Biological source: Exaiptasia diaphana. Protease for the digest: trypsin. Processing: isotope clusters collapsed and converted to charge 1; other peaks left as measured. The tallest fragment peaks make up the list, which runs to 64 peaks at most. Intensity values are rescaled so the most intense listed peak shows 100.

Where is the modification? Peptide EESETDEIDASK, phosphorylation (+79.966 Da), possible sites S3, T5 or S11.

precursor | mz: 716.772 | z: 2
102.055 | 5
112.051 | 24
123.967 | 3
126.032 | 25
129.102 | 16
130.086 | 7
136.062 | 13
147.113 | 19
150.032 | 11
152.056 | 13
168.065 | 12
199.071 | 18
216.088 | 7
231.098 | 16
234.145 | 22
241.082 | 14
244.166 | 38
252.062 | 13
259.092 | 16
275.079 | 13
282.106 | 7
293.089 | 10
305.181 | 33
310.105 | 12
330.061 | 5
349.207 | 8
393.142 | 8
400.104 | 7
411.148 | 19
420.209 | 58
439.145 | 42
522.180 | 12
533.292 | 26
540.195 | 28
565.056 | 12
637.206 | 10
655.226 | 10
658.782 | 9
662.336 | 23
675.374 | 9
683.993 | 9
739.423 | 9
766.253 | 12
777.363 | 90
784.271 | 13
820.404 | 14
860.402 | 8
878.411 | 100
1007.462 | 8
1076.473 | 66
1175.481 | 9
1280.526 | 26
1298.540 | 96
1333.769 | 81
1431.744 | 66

Looking at y8 at 878.411 and y9 at 1007.462, the match is with S3, not with T5. Checked against y4 at 420.209, y7 at 777.363 and y8 at 878.411: S3 fits, no fit for S11. The site turns out to be S3: EES(ph)ETDEIDASK.

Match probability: 99%
Explained peaks: y1 at 147.11; y2 at 234.15; y3 at 305.18; y4 at 420.21; y5 at 533.29; y6 at 662.34; y7 at 777.36; y8 at 878.41; y9 at 1007.46; b2 at 259.09; y1-H2O at 129.10; y1-NH3 at 130.09; y8-H2O at 860.40; y10-H3PO4 at 1076.47; b2-H2O at 241.08; a1 at 102.06; a2 at 231.10